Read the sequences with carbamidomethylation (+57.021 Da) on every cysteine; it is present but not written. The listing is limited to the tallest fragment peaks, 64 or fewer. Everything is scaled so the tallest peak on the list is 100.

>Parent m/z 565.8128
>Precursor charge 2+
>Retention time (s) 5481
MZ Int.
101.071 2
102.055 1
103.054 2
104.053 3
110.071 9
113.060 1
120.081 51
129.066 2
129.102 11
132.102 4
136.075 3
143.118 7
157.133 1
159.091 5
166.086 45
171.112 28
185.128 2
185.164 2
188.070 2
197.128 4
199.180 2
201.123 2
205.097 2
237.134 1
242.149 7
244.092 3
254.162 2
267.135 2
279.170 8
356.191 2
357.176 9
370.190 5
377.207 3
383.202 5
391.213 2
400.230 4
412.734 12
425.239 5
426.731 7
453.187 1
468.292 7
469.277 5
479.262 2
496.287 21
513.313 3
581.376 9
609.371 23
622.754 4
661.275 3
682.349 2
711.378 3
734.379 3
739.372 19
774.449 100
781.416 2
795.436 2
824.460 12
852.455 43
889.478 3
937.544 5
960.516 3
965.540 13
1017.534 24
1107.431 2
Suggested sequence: IGADPREIIF
How sure: 99%
Close rivals: none found
Mods: none
Theoretical neutral mass: 1129.6132 Da
Precursor mass error: -1.9 ppm
Explained intensity: 78%
Observed mass: 1129.611 Da
Assigned peaks: int GA-28 (101.071) | Imm-E (102.055) | Imm-F (120.081) | int GA (129.066) | a_2 (143.118) | y_1 (166.086) | b_2 (171.112) | b_3 (242.149) | int GAD (244.092) | int PR (254.162) | y_2 (279.170) | b_4 (357.176) | b_7^2 (370.190) | int PRE (383.202) | b_8^2 (426.731) | int PREI (496.287) | int PREII (609.371) | a_7 (711.378) | b_7 (739.372) | y_6 (774.449) | a_8 (824.460) | b_8 (852.455) | y_7 (889.478) | a_9 (937.544) | y_8 (960.516) | b_9 (965.540) | y_9 (1017.534)

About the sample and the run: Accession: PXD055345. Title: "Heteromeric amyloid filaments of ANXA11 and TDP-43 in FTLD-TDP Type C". The sample originates from Homo sapiens. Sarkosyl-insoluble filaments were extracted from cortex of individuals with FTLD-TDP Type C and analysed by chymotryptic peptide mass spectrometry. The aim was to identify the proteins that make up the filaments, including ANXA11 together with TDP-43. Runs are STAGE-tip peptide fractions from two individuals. The sample: material: prefrontal cortex, sarkosyl-insoluble filament extract; clinical group: FTLD-TDP type C; extract: sarkosyl-insoluble, chymotrypsin digest; fraction: 4. Digestion enzyme: chymotrypsin. Setup: Q Exactive Plus, HCD.